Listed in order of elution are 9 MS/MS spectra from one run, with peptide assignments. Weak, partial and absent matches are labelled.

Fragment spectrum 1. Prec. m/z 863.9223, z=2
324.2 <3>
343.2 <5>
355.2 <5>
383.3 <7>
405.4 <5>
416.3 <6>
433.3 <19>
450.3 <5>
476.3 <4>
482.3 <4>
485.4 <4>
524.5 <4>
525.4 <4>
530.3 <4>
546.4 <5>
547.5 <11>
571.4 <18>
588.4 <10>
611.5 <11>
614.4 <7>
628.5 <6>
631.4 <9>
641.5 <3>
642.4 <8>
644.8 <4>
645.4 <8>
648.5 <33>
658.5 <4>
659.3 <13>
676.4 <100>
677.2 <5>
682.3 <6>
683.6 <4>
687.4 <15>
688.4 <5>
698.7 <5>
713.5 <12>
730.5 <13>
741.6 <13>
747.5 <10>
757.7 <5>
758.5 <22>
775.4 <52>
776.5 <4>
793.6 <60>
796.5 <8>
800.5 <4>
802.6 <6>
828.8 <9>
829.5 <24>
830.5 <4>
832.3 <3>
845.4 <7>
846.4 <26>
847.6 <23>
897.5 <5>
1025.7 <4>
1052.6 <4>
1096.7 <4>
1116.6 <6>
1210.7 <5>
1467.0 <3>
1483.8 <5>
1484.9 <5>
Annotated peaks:
y6	611.5
y7 +A	682.3
y8 +N	796.5
y9 +T	897.5
y10 +Q	1025.7
y11 +A	1096.7
y12 +N	1210.7
b6	631.4
b11	1116.6
b15	1483.8
y15-18(2+)	747.5
b6-17	614.4
b15 isotope	1484.9
Proposed peptide: NTATENAQTNAPQAAPK
Probability correct: 90%
Molecular formula: C70H115N23O28

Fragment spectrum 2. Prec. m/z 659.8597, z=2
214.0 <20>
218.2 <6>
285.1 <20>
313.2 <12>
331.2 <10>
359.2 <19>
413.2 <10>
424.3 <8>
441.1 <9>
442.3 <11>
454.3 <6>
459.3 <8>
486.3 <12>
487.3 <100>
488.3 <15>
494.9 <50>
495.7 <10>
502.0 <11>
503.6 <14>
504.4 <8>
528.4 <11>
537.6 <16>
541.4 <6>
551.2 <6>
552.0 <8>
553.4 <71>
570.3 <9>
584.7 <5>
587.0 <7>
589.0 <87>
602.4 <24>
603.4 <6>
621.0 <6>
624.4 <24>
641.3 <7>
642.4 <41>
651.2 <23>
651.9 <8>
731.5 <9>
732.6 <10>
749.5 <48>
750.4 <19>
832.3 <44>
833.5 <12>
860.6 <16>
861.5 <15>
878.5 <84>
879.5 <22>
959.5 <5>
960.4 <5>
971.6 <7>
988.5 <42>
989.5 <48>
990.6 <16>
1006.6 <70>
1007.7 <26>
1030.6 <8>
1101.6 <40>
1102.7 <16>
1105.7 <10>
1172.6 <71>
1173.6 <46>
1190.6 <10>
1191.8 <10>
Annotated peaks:
y2 +AK	218.2
y3 +L	331.2
y4 +R	487.3
y5 +D	602.4
y6 +F	749.5
y7 +E	878.5
y8 +Q	1006.6
y9 +V	1105.7
y9(2+)	553.4
y10(2+) +A	589.0
y11(2+) +A	624.4
b3 +AAA	214.0
b4 +V	313.2
b5 +Q	441.1
b6 +E	570.3
b8 +FD	832.3
b9 +R	988.5
b10 +L	1101.6
b11 +A	1172.6
b11(2+)	587.0
y6-18	731.5
y8-17	989.5
b5-17	424.3
b9-17	971.6
a4	285.1
a5	413.2
b9(2+) or y8-18(2+)	494.9
y4 isotope	488.3
y5 isotope	603.4
y6 isotope	750.4
b8 isotope	833.5
y7 isotope	879.5
y8-17 isotope	990.6
y8 isotope	1007.7
b10 isotope	1102.7
b11 isotope	1173.6
Proposed peptide: AAAVQEFDRLAK
Probability correct: 99%
Molecular formula: C58H95N17O18

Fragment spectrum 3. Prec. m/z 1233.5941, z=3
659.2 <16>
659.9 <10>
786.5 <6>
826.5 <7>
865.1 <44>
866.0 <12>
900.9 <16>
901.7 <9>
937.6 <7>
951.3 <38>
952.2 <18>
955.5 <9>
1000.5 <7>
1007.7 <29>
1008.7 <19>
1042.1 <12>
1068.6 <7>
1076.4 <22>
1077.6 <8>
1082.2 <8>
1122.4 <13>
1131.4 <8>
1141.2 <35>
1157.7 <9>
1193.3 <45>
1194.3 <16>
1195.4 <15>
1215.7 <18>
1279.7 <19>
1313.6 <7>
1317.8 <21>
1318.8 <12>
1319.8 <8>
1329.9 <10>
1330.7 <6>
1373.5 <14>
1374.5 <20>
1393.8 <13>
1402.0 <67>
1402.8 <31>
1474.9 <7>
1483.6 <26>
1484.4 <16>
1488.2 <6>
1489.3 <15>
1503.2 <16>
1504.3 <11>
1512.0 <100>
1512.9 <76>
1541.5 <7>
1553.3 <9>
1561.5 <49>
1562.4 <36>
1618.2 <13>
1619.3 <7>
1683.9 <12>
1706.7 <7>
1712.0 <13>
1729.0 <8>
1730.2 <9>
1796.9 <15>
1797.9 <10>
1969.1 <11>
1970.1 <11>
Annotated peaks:
y11	1131.4
y13 +GE	1317.8
y17	1729.0
y17(2+)	865.1
y18(2+) +A	900.9
y19(2+) +T	951.3
y20(2+) +I	1007.7
y21(2+) +H	1076.4
y22(2+) +Y	1157.7
y23(2+) +A	1193.3
y26(2+) +TGD	1329.9
y27(2+) +S	1373.5
y28(2+) +G	1402.0
y29(2+) +Y	1483.6
y30(2+) +G	1512.0
y31(2+) +V	1561.5
y32(2+) +I	1618.2
y34(3+) +GE	1141.2
b17	1796.9
b19 +TA	1969.1
y9-17	1000.5
b33(2+) or b16	1683.9
y13 isotope	1318.8
b17 isotope	1797.9
b19 isotope	1970.1
Proposed peptide: IYGEIVGYGSTGDAYHITAPAQDGEGGARAMQEAIK via the M+2 peak
Probability correct: 85%
Could also be: IYGEIVGYGSTGDAYHITAPAQ[Deamidated]DGEGGARAMQEAIK via the M+1 peak 15%
The 1 Da shift has two readings: isotope or deamidation.
Molecular formula: C160H246N44O55S

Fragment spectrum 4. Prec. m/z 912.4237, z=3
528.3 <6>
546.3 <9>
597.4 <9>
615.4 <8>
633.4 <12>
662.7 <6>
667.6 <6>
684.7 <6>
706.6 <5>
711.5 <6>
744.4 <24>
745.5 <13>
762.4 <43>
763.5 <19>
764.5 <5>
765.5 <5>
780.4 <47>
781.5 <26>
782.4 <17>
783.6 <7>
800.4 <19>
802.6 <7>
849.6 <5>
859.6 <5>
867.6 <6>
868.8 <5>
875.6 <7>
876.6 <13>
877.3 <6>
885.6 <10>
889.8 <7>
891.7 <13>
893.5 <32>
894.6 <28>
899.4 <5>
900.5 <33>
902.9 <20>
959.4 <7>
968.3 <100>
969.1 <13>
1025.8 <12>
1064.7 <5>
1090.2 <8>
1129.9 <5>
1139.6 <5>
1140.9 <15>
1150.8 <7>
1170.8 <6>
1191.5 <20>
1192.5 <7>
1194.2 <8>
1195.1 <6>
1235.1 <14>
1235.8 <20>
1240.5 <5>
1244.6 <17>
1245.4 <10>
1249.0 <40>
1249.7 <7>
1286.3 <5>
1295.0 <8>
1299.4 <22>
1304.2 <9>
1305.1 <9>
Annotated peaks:
y16(2+)	968.3
y17(2+) +D	1025.8
y19(2+) +TE	1140.9
y20(2+) +T	1191.5
y21(2+) +D	1249.0
y22(2+) +T	1299.4
b7	800.4
b19(3+)	744.4
b21(2+) +EE	1244.6
b22(2+) +T	1295.0
b21-18(2+)	1235.8
Proposed peptide: HTDTTEDPN[Deamidated]AIEFISQWSREETK
Probability correct: 45%
Could also be: HTDTTEDPNAIEFISQ[Deamidated]WSREETK 40%

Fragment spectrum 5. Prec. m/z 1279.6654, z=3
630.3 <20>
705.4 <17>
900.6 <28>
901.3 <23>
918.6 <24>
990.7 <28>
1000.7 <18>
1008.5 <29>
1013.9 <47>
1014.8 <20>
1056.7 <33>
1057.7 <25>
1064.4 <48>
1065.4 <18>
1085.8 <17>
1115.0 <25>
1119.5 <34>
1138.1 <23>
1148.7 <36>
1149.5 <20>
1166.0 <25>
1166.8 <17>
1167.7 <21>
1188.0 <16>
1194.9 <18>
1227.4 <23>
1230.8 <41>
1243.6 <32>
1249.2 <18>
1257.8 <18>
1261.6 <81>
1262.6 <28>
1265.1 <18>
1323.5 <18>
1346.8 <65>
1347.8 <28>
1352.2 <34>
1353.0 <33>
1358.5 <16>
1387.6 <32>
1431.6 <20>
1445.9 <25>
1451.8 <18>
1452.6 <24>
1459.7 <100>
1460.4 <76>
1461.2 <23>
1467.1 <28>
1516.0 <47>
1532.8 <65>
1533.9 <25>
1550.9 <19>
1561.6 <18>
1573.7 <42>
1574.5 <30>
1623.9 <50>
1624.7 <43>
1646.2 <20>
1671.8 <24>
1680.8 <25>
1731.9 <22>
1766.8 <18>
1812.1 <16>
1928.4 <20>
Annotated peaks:
y19(2+)	1013.9
y20(2+) +T	1064.4
y21(2+) +F	1138.1
y24(2+) +GQW	1323.5
y25(2+) +G	1352.2
y26(2+) +A	1387.6
y28(2+) +GS	1459.7
y30(2+) +NI	1573.7
y31(2+) +T	1623.9
b9	918.6
b16	1561.6
b35(3+)	1188.0
b9-17	901.3
y27(2+) or b28-18(2+)	1431.6
Proposed peptide: GASC[Carbamidomethyl]TITNIGSAGGQWFTPVIN[Deamidated]HPEVAILGIGRIAEK via the M+1 peak
Probability correct: 80%
Could also be: GASC[Carbamidomethyl]TITNIGSAGGQ[Deamidated]WFTPVINHPEVAILGIGRIAEK via the M+1 peak 5%

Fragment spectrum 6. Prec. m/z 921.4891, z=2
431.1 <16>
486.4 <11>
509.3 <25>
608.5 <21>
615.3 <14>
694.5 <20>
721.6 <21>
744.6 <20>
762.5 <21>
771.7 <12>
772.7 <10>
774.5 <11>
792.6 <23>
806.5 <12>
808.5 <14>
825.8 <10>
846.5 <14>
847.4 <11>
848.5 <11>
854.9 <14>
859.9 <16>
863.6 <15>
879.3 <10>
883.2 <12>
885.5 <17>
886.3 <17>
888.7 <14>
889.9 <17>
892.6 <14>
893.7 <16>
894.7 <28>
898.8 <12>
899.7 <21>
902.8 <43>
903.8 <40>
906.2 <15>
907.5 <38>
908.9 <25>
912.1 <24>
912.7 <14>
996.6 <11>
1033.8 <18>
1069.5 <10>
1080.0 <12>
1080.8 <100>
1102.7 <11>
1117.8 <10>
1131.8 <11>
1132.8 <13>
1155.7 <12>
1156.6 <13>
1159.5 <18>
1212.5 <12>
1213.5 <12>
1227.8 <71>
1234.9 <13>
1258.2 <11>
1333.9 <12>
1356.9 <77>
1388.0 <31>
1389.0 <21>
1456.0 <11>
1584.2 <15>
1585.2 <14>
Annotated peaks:
y5	509.3
y6 +V	608.5
y7 +L	721.6
y10 +YPV	1080.8
y11 +F	1227.8
y12 +E	1356.9
y13 +V	1456.0
b5	486.4
b6 +E	615.3
b7 +F	762.5
b11	1234.9
b12 +V	1333.9
y9-18	899.7
b8-18	907.5
p-18(2+)	912.7
Proposed peptide: GTLN[Deamidated]VEFYPVLVGSAFK
Probability correct: 90%
Molecular formula: C88H132N18O25

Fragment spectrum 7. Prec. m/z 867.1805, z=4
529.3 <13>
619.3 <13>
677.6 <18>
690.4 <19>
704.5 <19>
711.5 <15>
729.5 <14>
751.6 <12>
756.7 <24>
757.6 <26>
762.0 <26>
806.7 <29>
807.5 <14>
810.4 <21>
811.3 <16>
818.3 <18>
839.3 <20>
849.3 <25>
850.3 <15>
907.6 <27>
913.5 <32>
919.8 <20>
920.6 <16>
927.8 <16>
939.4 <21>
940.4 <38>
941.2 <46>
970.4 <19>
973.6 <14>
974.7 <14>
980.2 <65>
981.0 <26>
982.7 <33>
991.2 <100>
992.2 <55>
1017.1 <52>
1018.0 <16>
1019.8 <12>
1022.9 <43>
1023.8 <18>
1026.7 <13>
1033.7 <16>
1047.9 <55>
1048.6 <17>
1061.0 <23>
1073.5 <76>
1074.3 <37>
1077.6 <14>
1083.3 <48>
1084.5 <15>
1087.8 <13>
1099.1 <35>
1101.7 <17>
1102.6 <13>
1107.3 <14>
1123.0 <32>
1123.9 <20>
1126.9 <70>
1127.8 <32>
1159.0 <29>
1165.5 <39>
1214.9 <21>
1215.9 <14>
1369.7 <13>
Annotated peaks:
y10(2+)	619.3
y12(2+) +GI	704.5
y13(2+) +D	762.0
y16(2+) +DEI	940.4
y17(2+) +T	991.2
y18(2+) +L	1047.9
y19(2+) +A	1083.3
y20(2+) +S	1126.9
y20(3+)	751.6
y24(3+)	913.5
y26(3+) +SI	980.2
y27(3+) +Q	1022.9
b5	529.3
b7 +SI	729.5
Proposed peptide: ATDLQSIQDEISALTDEIDGISNRTE[Carbamidomethyl]FNGKK
Probability correct: 25%
Could also be: ATDLQSIQDEISALTDEIDGISNRTEFNGK[Carbamidomethyl]K 10%
The peaks do not settle the modification site.

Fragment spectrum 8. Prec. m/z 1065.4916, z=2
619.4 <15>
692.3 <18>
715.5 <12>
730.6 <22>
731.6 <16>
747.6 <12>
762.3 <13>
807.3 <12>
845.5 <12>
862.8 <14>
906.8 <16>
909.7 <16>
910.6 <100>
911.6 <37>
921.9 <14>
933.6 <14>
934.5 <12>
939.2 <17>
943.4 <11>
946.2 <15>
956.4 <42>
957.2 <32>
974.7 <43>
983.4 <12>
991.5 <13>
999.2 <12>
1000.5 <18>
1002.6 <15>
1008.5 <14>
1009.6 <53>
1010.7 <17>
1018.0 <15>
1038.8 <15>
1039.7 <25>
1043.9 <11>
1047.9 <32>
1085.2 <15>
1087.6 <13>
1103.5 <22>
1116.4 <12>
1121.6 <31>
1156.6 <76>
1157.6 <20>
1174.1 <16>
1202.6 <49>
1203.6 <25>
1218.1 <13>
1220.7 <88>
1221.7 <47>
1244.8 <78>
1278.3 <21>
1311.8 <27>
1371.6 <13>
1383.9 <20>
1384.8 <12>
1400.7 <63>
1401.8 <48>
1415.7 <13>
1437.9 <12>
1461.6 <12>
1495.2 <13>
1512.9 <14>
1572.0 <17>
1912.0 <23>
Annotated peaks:
y7	747.6
y8 +Y	910.6
y9 +V	1009.6
y10 +F	1156.6
y12 +DE	1400.7
b7	730.6
b8 +D	845.5
b9 +E	974.7
b10 +F	1121.6
b11 +V	1220.7
b13 +YE	1512.9
b17	1912.0
b11-18	1202.6
y8 isotope	911.6
y9 isotope	1010.7
y10 isotope	1157.6
b11-18 isotope	1203.6
b11 isotope	1221.7
y12 isotope	1401.8
Proposed peptide: AIDESTIDEFVYENEGVSL
Probability correct: 90%
Molecular formula: C93H140N20O37

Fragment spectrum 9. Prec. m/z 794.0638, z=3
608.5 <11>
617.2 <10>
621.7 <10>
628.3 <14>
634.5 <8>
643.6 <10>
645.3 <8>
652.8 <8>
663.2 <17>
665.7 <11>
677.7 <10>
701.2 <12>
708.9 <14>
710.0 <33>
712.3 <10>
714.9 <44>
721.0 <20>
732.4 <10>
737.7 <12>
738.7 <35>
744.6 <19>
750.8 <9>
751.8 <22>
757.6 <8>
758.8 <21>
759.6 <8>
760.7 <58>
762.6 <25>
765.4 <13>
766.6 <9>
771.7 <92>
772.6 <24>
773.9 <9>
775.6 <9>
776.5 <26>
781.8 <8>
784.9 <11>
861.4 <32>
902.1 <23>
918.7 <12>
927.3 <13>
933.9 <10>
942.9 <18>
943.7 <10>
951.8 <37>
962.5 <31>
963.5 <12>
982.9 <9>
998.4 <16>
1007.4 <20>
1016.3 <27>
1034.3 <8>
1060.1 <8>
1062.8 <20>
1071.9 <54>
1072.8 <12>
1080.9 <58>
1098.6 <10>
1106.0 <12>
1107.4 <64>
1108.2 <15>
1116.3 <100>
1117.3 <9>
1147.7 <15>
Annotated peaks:
y8	861.4
y9 +T	962.5
b12(2+)	652.8
b13(2+) +N	710.0
b14(2+) +T	760.7
b17(2+) +PAD	902.1
b18(2+) +V	951.8
b19(2+) +E	1016.3
b20(2+) +E	1080.9
b21(2+) +A	1116.3
y9 isotope	963.5
Proposed peptide: ELLNTLADHLLANTPADVEEAM
Probability correct: 85%
Molecular formula: C102H166N26O37S

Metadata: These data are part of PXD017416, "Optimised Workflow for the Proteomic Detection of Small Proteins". The sample was sourced from Bacillus subtilis subsp. subtilis str. 168. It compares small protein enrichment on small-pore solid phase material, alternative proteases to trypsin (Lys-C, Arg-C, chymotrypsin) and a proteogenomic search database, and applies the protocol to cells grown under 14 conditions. The sample: strain: 168 trp+; material: cells (intracellular proteins); extract: Lys-C digest; method: LTQ Orbitrap Elite, CID. Digestion of the proteins employed trypsin. Fragmentation mode: CID. The fragment scans are low resolution (about ±0.5 m/z).